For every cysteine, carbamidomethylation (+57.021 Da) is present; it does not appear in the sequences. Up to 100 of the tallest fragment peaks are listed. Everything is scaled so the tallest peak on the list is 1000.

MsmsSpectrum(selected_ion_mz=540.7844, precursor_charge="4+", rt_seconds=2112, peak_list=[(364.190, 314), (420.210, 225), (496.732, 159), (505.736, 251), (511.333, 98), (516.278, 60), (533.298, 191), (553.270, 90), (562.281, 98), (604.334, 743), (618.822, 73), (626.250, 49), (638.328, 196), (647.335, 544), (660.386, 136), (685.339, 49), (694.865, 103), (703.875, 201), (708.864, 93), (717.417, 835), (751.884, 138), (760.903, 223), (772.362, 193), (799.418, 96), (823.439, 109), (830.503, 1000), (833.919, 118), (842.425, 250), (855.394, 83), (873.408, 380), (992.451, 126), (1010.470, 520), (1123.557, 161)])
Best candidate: SYILYNIGLIHTSNGEHTK
Probability correct: 99%
Other possibilities: none
Protein's organism: Arabidopsis thaliana
Measured neutral mass: 2159.108 Da
Residues whose order the peaks leave open: S1-I3, N14-H17, T18-K19
Labelled peaks:
| m/z | ion |
|---|---|
| 364.190 | b3+ |
| 496.732 | y9-H2O++ |
| 505.736 | y9++ |
| 553.270 | y5-H2O+ |
| 562.281 | y10++ |
| 618.822 | y11++ |
| 638.328 | b17+++ |
| 647.335 | y12++ |
| 685.339 | y6+ |
| 694.865 | y13-H2O++ |
| 703.875 | y13++ |
| 751.884 | y14-H2O++ |
| 760.903 | y14++ |
| 772.362 | y7+ |
| 833.919 | y15-NH3++ |
| 842.425 | y15++ |
| 855.394 | y8-H2O+ |
| 873.408 | y8+ |
| 992.451 | y9-H2O+ |
| 1010.470 | y9+ |
| 1123.557 | y10+ |

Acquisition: Organism: Arabidopsis thaliana. Sample details: strain: Col-0; time: 2.5 weeks growth; medium: soil, 16 hour photoperiod. The sample was digested using trypsin. Spectrometer: Q Exactive.